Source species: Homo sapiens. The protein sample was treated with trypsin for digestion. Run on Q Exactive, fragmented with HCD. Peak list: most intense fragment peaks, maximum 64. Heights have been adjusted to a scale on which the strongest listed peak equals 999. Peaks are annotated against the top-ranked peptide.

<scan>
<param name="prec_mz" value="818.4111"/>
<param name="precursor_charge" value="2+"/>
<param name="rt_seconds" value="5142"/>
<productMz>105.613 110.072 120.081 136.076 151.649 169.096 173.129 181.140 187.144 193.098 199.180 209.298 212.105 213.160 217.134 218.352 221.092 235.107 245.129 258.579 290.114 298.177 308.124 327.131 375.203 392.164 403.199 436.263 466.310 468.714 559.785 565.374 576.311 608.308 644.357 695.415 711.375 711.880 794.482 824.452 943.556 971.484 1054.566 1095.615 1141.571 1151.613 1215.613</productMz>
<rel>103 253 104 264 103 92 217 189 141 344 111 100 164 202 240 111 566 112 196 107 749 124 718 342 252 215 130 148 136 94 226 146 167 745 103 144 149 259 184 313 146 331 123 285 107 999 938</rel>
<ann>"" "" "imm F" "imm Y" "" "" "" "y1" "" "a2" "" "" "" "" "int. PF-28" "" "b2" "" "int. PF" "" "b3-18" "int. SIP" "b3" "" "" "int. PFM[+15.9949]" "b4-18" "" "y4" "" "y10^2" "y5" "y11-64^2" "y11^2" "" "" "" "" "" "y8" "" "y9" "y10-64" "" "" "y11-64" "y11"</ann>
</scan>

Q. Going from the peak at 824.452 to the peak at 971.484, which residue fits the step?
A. The separation is 147.032, consistent with methionine (M) with oxidation at residue mass 147.035.

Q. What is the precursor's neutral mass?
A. Evaluating 2 × (m/z − 1.00728) gives 1634.808 Da.

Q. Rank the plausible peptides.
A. GYSIPFM[+15.9949]GSDVSVVR[+6.0201] (confidence 99%)